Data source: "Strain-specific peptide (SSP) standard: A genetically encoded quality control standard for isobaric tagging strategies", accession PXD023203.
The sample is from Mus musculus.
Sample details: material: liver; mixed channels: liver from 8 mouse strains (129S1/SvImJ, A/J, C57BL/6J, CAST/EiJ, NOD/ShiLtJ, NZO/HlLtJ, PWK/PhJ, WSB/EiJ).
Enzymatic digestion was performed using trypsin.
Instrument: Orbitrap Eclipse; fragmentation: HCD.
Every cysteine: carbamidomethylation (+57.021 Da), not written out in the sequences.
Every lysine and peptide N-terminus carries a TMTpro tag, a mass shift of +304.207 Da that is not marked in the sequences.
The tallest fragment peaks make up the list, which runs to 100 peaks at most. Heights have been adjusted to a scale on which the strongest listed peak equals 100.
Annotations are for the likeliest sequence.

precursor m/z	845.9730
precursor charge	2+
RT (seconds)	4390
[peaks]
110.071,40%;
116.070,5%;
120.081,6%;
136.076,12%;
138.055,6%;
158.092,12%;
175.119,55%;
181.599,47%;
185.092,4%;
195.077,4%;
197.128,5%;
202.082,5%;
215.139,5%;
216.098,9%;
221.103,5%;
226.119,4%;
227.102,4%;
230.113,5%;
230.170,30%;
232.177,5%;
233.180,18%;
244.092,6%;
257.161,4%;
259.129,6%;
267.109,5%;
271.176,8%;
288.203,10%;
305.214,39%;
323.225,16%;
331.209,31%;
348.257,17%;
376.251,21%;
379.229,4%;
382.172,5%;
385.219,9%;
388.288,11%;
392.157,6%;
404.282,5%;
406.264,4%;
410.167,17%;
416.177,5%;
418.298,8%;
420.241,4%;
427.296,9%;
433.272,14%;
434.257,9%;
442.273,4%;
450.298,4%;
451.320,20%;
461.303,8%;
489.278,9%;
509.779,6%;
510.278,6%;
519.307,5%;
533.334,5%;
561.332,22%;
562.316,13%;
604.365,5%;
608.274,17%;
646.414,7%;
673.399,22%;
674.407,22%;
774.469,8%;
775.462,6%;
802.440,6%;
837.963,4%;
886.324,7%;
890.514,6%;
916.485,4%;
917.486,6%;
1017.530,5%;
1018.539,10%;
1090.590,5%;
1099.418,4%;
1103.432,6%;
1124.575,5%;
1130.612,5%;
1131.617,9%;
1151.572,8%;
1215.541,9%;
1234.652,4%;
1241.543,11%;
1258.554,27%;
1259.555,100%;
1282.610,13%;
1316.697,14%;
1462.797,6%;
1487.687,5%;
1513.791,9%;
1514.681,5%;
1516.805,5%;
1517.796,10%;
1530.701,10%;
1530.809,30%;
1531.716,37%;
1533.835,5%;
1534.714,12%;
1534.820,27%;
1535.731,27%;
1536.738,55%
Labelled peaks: {"y1": 175.119, "whole tag": 305.214, "b3": 561.332, "y6": 673.399, "b1": 376.251, "a1": 348.257, "b2": 433.272, "y1-NH3": 158.092, "y2": 288.203, "b7": 1018.539, "y4": 489.278, "y3-NH3": 385.219, "y2-NH3": 271.176, "y7": 802.440, "b5": 775.462, "a3": 533.334, "int. TNEA": 416.177, "y9": 1017.530, "y10": 1130.612, "y8": 916.485}
Top candidate: AGQITNEALSNIR [almost certain]
Modifications: only the fixed ones | Error: -1.2 ppm | Explained intensity: 22% | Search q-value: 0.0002 | Source protein: Bile salt export pump (Abcb11, Q9QY30) | Organism: Mus musculus | Measured neutral mass: 1689.931 Da | Order not shown by the fragments: A8-L9, S10-N11